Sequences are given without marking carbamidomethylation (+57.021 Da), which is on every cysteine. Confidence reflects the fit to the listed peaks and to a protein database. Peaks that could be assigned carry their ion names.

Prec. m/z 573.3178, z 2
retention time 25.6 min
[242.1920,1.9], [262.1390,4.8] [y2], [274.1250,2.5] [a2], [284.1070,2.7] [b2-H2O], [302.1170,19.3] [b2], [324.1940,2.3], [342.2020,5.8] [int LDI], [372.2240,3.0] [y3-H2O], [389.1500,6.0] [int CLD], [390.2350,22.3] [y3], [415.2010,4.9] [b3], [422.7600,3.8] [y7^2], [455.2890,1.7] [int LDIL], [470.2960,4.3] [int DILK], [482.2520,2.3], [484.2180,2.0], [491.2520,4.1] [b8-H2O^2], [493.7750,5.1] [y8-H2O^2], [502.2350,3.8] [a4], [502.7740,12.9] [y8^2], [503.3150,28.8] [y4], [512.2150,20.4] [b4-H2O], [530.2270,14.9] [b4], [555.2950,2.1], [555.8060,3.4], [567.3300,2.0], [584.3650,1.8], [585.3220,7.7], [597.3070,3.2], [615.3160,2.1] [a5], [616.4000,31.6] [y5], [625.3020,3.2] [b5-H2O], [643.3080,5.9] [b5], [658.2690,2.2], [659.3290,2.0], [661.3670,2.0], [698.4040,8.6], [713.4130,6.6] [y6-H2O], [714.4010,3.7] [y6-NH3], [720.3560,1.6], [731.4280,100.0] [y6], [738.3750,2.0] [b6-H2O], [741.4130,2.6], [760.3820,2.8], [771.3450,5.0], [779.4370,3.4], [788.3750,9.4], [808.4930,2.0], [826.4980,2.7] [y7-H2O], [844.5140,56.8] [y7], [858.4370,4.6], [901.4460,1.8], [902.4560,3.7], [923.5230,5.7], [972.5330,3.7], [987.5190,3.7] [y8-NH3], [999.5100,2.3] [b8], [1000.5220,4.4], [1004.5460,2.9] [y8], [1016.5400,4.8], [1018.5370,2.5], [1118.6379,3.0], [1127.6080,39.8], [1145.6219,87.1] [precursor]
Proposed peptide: (+27.99)-ICLDILKDK, strong
Molecular formula: C50H88N12O16S | Mass error: +4.2 ppm | Intensity explained: 77% | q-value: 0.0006 | Precursor neutral mass: 1144.621 Da | Residues whose order the peaks leave open: none

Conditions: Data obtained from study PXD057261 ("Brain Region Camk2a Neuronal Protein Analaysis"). Sample source (organism): Mus musculus. Sample conditions: extract: BONCAT-labelled protein enrichment (DBCO beads). Digestion enzyme: trypsin. MS/MS acquired on timsTOF Pro.